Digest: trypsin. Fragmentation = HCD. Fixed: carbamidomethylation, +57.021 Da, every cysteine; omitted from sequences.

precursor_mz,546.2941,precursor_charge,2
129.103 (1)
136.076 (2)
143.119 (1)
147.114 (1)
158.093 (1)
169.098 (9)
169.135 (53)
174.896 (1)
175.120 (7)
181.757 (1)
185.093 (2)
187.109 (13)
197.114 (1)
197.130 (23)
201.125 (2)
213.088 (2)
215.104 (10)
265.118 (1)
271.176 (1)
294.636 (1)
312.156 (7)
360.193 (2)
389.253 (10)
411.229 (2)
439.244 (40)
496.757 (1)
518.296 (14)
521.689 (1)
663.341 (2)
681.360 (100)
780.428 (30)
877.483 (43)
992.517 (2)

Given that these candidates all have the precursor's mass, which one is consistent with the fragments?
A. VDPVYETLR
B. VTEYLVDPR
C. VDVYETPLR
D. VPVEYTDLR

Best fit: A

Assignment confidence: 99%
Peak assignments: 175.120: y1 | 389.253: y3 | 518.296: y4 | 681.360: y5 | 780.428: y6 | 877.483: y7 | 439.244: y7++ | 992.517: y8 | 496.757: y8++ | 215.104: b2 | 312.156: b3 | 411.229: b4 | 158.093: y1-NH3 | 271.176: y2-NH3 | 187.109: a2 | 169.135: int(PV-CO) | 185.093: int(DP-CO) | 197.130: int(PV) | 213.088: int(DP) | 360.193: int(PVY) | 136.076: Y immonium